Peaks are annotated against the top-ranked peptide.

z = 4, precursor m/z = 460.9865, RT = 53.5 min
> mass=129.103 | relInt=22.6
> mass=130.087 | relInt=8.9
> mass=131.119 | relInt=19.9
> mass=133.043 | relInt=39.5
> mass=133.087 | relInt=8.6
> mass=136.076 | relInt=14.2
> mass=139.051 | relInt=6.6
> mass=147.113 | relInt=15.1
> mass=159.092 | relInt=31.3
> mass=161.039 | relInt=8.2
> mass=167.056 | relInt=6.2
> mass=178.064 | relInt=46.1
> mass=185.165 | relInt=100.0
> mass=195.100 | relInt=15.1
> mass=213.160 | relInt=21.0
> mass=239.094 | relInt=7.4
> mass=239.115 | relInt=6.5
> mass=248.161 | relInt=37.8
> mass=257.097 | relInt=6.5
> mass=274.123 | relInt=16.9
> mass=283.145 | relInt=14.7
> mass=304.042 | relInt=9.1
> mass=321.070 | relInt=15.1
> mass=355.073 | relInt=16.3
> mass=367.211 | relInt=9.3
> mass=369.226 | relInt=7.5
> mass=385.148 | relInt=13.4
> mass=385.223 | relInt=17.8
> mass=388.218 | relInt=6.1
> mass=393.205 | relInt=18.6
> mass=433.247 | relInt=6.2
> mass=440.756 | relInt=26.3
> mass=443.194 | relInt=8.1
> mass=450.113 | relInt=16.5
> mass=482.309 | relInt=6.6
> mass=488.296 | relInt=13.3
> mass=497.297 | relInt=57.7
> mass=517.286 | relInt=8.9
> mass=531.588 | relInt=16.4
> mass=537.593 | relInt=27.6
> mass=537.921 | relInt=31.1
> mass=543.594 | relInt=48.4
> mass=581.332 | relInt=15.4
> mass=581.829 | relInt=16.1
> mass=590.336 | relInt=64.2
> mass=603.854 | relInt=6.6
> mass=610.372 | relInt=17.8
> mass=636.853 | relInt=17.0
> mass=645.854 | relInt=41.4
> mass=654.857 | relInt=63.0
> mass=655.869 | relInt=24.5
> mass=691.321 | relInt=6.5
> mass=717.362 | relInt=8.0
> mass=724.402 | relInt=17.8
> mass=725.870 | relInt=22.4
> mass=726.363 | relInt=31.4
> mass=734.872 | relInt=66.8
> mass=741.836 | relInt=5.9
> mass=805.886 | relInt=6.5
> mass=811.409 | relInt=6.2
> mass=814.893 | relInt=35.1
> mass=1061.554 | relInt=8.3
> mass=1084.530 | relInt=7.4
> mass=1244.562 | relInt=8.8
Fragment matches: y1 (147.113), y2 (248.161), y3 (385.223), y6 (724.402), y7^2 (440.756), y8^2 (497.297), y9^2 (590.336), y10^2 (654.857), y11^2 (734.872), y12^2 (814.893), y12^3 (543.594), b2 (213.160), y1-H2O (129.103), y1-NH3 (130.087), y3-H2O (367.211), y8-H2O^2 (488.296), y9-H2O^2 (581.332), y9-NH3^2 (581.829), y10-H2O^2 (645.854), y11-H2O^2 (725.870), y11-NH3^2 (726.363), y12-H2O^2 (805.886), a2 (185.165), int(HT) (239.115), int(LC(cam)) (274.123), int(C(cam)C(cam)) (321.070), int(C(cam)C(cam)E) (450.113), imm(C(cam)) (133.043), imm(W) (159.092)
Proposed peptides:
#1 VLC(cam)C(cam)EWLRPELHTK | 50%
#2 VLC(cam)C(cam)EWLRPEIHTK | 50%

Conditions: The analysed material came from Homo sapiens. Proteins were proteolysed with trypsin. The technique used to fragment the peptides was HCD.